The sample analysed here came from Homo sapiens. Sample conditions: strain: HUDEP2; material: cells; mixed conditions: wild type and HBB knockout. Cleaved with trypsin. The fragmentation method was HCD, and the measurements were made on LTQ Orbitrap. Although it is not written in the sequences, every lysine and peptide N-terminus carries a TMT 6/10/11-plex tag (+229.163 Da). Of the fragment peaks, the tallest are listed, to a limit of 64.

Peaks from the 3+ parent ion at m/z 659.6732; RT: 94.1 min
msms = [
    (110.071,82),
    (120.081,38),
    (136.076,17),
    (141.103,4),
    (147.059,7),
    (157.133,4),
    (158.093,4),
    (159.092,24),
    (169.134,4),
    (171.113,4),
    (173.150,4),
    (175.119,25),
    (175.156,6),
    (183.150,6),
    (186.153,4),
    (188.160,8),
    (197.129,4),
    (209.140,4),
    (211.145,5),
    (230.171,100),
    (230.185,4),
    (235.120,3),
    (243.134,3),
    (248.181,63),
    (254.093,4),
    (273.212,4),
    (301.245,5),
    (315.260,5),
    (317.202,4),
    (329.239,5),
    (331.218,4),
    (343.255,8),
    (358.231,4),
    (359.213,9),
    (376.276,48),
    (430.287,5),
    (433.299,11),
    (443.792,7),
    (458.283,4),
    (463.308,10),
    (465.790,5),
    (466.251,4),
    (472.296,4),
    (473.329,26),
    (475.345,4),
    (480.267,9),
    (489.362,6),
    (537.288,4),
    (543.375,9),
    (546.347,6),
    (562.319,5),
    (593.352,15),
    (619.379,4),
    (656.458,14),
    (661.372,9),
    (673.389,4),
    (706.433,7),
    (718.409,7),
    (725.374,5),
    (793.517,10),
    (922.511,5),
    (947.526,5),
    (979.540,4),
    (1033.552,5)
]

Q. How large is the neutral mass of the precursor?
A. Taking the proton mass 1.00728 off the m/z and then multiplying by 3 gives 1975.998 Da.

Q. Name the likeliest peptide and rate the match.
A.
1) YSLLTDGSWDM[Oxidation]SK [99%]

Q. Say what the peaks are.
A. tag ion at 230.171; y1 at 376.276; imm. W at 159.092; imm. Y at 136.076; b3 at 593.352; y2 at 463.308; y4-CH4SO at 661.372; b2 at 480.267; b4 at 706.433; y3-CH4SO at 546.347; y4 at 725.374; b6 at 922.511; b7 at 979.540